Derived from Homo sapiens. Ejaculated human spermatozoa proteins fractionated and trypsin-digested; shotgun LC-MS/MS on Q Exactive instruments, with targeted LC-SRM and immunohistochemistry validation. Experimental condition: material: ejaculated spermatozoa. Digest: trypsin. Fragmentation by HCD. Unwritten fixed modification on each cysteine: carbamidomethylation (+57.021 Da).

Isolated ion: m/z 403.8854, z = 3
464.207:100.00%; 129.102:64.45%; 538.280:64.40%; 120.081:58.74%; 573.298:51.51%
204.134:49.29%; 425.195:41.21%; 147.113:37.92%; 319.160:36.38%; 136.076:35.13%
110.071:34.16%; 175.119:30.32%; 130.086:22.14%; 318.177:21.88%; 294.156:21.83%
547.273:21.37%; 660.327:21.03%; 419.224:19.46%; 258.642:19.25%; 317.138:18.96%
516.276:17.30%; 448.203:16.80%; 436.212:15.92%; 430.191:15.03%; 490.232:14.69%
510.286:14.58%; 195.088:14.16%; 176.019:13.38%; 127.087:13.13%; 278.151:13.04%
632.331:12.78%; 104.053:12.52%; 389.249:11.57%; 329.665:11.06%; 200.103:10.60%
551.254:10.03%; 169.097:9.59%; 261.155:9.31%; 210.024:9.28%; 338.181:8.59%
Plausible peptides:
#1 HGVMLVGPTGGGK (prob. 0.99)
Calculated mass: 1208.6336 Da
Intensity explained: 50%
Backbone bonds with an ion: 11 of 12
Protein's organism: Homo sapiens
Observed mass: 1208.634 Da
Order taken from the database: H1-G2
Peaks accounted for:
464.207:100.00% "n/a"; 129.102:64.45% "y1-H2O"; 538.280:64.40% "b5"; 120.081:58.74% "n/a"; 573.298:51.51% "y7"
204.134:49.29% "y2"; 425.195:41.21% "b4"; 147.113:37.92% "y1"; 319.160:36.38% "n/a"; 136.076:35.13% "n/a"
110.071:34.16% "imm(H)"; 175.119:30.32% "n/a"; 130.086:22.14% "y1-NH3"; 318.177:21.88% "y4"; 294.156:21.83% "b3"
547.273:21.37% "n/a"; 660.327:21.03% "n/a"; 419.224:19.46% "y5"; 258.642:19.25% "y6(2+)"; 317.138:18.96% "n/a"
516.276:17.30% "y6"; 448.203:16.80% "n/a"; 436.212:15.92% "n/a"; 430.191:15.03% "n/a"; 490.232:14.69% "n/a"
510.286:14.58% "a5"; 195.088:14.16% "b2"; 176.019:13.38% "n/a"; 127.087:13.13% "n/a"; 278.151:13.04% "n/a"
632.331:12.78% "n/a"; 104.053:12.52% "imm(M)"; 389.249:11.57% "n/a"; 329.665:11.06% "n/a"; 200.103:10.60% "n/a"
551.254:10.03% "n/a"; 169.097:9.59% "n/a"; 261.155:9.31% "y3"; 210.024:9.28% "n/a"; 338.181:8.59% "n/a"